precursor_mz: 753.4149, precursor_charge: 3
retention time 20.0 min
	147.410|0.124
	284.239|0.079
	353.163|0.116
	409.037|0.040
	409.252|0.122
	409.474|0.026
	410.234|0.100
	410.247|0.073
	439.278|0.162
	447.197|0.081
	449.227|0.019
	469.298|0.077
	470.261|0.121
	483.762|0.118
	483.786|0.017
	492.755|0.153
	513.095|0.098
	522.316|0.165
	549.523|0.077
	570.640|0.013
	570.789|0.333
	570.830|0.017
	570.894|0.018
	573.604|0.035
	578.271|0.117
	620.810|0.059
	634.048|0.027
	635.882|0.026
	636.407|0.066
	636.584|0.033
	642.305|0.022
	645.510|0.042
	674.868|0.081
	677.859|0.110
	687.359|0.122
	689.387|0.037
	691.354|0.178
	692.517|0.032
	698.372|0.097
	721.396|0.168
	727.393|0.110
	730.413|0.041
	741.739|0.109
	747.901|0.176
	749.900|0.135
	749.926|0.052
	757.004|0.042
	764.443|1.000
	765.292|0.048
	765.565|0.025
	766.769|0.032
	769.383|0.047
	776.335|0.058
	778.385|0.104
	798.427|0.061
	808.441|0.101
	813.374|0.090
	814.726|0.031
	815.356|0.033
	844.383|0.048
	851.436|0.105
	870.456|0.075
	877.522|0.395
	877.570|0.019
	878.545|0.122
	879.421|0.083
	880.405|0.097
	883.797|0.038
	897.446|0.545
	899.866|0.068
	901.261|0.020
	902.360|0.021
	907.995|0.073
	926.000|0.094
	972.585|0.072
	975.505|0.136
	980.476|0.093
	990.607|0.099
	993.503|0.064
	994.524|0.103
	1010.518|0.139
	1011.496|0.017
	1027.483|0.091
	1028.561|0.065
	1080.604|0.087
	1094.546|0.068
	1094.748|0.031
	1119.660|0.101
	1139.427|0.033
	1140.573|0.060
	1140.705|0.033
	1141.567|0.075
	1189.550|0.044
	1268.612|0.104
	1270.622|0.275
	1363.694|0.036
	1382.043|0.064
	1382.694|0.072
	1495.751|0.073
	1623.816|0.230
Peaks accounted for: y4 = 522.316; y6 +EL = 764.443; y7 +L = 877.522; y8 +I = 990.607; y9 +E = 1119.660; y17²⁺ = 1028.561; b7 = 769.383; b8 +Q = 897.446; b8²⁺ = 449.227; b9 +I = 1010.518; b11 +EE = 1268.612; b12²⁺ +I = 691.354; b13²⁺ +L = 747.901; b14 +E = 1623.816; y8-H2O = 972.585; b8-H2O = 879.421; b8-NH3 = 880.405; b9-NH3 = 993.503; b12-H2O = 1363.694
Match: TTNTHTLQIEEILELLPHR (prob. 99%)
Mods: none
Calculated monoisotopic mass: 2257.2066 Da
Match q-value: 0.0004
Neutral mass: 2257.223 Da

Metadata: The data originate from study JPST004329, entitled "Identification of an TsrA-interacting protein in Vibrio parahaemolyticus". Sample details: organism: Vibrio parahaemolyticus; strain: RIMD2210633. Digestion of the proteins employed trypsin.